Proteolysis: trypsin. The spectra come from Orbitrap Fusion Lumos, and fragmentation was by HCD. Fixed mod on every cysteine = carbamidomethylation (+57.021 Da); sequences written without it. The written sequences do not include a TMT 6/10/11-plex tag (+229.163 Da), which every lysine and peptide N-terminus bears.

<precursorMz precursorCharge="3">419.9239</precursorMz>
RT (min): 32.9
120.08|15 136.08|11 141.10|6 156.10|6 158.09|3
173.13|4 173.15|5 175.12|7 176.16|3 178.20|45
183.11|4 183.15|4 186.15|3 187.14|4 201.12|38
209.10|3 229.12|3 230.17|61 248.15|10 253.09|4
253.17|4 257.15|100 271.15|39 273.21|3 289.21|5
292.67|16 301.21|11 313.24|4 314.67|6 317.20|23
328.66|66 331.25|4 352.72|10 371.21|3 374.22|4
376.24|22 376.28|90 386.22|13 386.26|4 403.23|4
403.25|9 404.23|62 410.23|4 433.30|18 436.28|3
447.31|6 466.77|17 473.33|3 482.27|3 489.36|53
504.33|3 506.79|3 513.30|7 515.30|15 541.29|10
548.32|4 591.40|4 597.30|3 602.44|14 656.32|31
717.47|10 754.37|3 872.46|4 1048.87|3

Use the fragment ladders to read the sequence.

The uncharged mass of the precursor at m/z 419.9239 (3+) is 1256.750 Da.

y ions, from the C-terminus, starting at water plus a proton (19.018):
y1 376.28: +357.26 = K(+229.16)
y2 489.36: +113.08 = L/I
y3 602.44: +113.08 = L/I
y4 717.47: +115.03 = D
Spacing between the final y ion and MH+: 540.29 = a gap (residues unknown)

The b series goes from the N-terminus, and its starting value is a proton (1.007):
b1 317.20: +316.19 = S with the terminal +229.16
b2 404.23: +87.03 = S
b3 541.29: +137.06 = H
b4 656.32: +115.03 = D
Step from the final b ion to the whole peptide (MH+ - H2O): 583.43 = a gap (residues unknown)

Record: peptide SSHDLLK, matched; mass 1256.749 Da, calculated. The masses do not tell L from I, so that choice is not read from the ladders.

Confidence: almost certain, 99%
Fragment annotation:
201.12: internal-DL-CO
229.12: internal-DL
230.17: whole tag
253.09: internal-HD
271.15: b3++
289.21: a1
317.20: b1
328.66: b4++
376.24: a2
376.28: y1
386.22: b2-H2O
404.23: b2
489.36: y2
513.30: a3
541.29: b3
602.44: y3
656.32: b4
717.47: y4